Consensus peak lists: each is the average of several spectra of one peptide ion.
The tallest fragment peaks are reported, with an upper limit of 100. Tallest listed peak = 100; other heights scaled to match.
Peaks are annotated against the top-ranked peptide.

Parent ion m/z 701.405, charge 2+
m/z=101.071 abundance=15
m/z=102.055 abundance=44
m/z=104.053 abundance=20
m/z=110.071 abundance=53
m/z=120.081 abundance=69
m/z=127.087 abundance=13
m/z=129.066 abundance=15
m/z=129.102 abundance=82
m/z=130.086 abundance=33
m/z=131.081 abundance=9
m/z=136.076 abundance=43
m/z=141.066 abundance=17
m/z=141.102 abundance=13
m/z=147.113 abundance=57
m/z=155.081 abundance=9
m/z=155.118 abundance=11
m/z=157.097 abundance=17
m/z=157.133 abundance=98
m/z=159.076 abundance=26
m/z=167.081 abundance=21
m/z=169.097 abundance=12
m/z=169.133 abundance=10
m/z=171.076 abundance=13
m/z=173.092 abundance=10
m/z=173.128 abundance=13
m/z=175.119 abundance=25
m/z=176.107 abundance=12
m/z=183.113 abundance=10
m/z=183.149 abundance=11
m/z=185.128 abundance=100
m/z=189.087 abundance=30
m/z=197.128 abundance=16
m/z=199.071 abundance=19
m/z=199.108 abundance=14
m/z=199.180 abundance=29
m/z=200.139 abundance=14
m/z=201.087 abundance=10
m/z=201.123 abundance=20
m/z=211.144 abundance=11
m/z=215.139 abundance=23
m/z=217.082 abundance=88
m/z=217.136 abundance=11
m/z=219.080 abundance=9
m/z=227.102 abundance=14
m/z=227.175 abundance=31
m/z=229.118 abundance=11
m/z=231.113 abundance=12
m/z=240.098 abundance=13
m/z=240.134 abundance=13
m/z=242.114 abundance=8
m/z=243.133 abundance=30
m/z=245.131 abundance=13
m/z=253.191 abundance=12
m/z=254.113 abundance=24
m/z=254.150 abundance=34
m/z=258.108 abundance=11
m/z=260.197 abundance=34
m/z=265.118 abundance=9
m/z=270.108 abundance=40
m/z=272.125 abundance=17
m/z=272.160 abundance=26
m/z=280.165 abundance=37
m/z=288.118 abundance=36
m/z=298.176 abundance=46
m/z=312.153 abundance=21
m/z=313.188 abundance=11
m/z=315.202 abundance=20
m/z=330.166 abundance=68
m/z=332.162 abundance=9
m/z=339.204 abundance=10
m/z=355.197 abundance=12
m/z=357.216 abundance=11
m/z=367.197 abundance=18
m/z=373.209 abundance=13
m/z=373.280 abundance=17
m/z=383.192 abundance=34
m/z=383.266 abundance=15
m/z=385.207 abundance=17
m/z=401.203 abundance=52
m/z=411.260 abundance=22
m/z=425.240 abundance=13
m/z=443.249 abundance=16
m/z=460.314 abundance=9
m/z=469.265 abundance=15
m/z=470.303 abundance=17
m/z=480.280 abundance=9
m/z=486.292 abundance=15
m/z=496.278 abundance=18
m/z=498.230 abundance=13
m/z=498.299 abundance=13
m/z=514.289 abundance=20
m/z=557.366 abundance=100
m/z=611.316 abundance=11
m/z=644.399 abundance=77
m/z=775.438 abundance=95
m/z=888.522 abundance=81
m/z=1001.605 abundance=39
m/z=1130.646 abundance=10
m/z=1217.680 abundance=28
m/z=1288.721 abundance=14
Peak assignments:
mz,ion
147.11,y1 +K
260.20,y2 +L
373.28,y3 +L
460.31,y4 +S
557.37,y5 +P
644.40,y6 +S
775.44,y7 +M
888.52,y8 +L
1001.61,y9 +L
1130.65,y10 +E
1217.68,y11 +S
1288.72,y12 +A
185.13,b2 +IA
272.16,b3 +S
401.20,b4 +E
514.29,b5 +L
129.10,y1-H2O
130.09,y1-NH3
254.15,b3-H2O
383.19,b4-H2O
496.28,b5-H2O
157.13,a2
373.21,a4
486.29,a5
254.11,SPS-H2O internal
270.11,ASE-H2O internal
272.13,SPS internal
280.17,PSL-H2O internal
288.12,ASE internal
298.18,PSL internal
312.15,SEL-H2O internal
330.17,SEL internal
332.16,LMS internal
385.21,SPSL internal
411.26,PSLL internal
443.25,SELL internal
102.06,imm. E
104.05,imm. M
Sequence: IASELLMSPSLLK
Conf.: 0.99
Molecular formula: C63H112N14O19S
Monoisotopic mass: 1400.7949 Da
Bonds covered: 12 of 12
From protein: HTH-type transcriptional regulator GadX (gadX, P37639)
Position in protein: 164-176
Species: Escherichia coli

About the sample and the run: Taxonomy: Escherichia coli. Precursor fragmentation: HCD.